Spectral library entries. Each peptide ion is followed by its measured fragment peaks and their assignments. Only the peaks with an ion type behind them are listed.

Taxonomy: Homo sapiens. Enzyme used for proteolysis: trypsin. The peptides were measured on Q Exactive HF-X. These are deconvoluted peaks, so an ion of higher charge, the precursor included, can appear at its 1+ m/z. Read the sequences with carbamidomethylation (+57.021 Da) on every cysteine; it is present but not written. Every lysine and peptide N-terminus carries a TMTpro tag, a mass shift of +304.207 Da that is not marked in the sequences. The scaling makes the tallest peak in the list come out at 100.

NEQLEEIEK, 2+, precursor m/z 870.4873
1739.973;100 (precursor)
1047.530;69 (b6)
451.321;66 (y1)
676.360;56 (b3)
918.487;44 (b5)
580.364;39 (y2)
789.445;34 (b4)
305.214;33 (cleaved tag)
1289.657;30 (b8)
419.258;28 (b1)
548.302;27 (b2)
1160.614;27 (b7)
693.449;24 (y3)
822.492;23 (y4)
951.535;22 (y5)
1064.620;13 (y6)
1019.535;13 (a6)
761.450;11 (a4)
648.364;10 (a3)
Confidence: 99%

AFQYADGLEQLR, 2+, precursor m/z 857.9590
715.410;100 (y6)
175.119;25 (y1)
376.252;18 (b1)
651.379;15 (b3)
416.262;14 (y3)
305.214;12 (cleaved tag)
1064.537;8 (y9)
348.256;8 (a1)
1057.527;8 (b7)
1000.506;7 (b6)
523.321;7 (b2)
901.474;6 (y8)
158.093;6 (y1-NH3)
136.076;5 (imm. Y)
288.203;5 (y2)
814.443;4 (b4)
1192.594;4 (y10)
830.435;4 (y7)
276.135;3 (internal FQ)
120.081;3 (imm. F)
1175.571;3 (y10-NH3)
271.176;3 (y2-NH3)
Confidence: 99%

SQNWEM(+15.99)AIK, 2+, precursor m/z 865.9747
451.321;100 (y1)
949.472;58 (b5)
634.349;45 (b3)
305.214;38 (cleaved tag)
718.479;38 (y4-CH4SO)
1103.546;36 (b7-CH4SO)
392.247;33 (b1)
1032.509;32 (b6-CH4SO)
820.428;31 (b4)
792.433;31 (a4)
1216.628;27 (b8-CH4SO)
564.405;27 (y2)
635.442;27 (y3)
520.306;23 (b2)
847.522;21 (y5-CH4SO)
1167.543;15 (b7)
1096.510;14 (b6)
921.478;13 (a5)
1033.603;13 (y6-CH4SO)
364.252;9 (a1)
1280.627;9 (b8)
Confidence: 99%

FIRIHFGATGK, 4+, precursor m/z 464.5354
971.613;100 (b5)
120.081;79 (imm. F)
508.343;58 (y2)
943.617;49 (a5)
1175.703;48 (b7)
110.072;36 (imm. H)
721.468;25 (b3)
451.321;25 (y1)
1218.744;21 (a8)
305.214;14 (cleaved tag)
1090.686;10 (a6)
609.391;10 (y3)
1118.681;9 (b6)
834.552;9 (b4)
1246.741;9 (b8)
954.585;6 (b5-NH3)
452.284;6 (b1)
1147.709;5 (a7)
226.164;5 (y1^2+)
817.532;5 (b4-NH3)
806.559;4 (a4)
205.097;4 (internal FG)
704.443;4 (b3-NH3)
565.368;4 (b2)
324.542;4 (b5^3+)
1158.676;4 (b7-NH3)
159.077;3 (internal TG)
Confidence: 99%